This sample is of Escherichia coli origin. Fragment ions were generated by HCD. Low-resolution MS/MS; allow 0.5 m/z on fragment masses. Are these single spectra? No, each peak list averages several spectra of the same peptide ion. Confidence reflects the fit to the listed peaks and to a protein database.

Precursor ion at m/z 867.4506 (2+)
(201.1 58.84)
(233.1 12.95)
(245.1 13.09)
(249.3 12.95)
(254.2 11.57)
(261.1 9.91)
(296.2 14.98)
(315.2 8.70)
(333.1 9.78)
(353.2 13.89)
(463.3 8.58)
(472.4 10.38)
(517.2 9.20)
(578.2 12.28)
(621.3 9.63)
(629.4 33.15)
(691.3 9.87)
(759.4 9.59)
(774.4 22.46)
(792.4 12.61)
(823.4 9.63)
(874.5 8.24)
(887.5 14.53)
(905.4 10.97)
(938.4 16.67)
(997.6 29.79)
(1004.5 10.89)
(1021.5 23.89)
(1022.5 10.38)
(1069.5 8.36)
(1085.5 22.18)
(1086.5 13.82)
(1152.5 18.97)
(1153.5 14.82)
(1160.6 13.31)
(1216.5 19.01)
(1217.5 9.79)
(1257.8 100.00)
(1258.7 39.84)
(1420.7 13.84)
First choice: EALYPYSDDL[Label:13C(6)]TIVTK - 0.90
Modifications: a heavy SILAC label on L10 | Monoisotopic mass: 1732.8867 Da | Matched intensity: 43% | Species: Escherichia coli | Residues the ladder does not order: E1-A2, S7-K15
Peak assignments: 1257.8: y11 | 201.1: b2 | 1258.7: y11 iso1 | 629.4: y11++ | 997.6: y9 | 296.2: b3-H2O | 1420.7: y12 | 1160.6: y10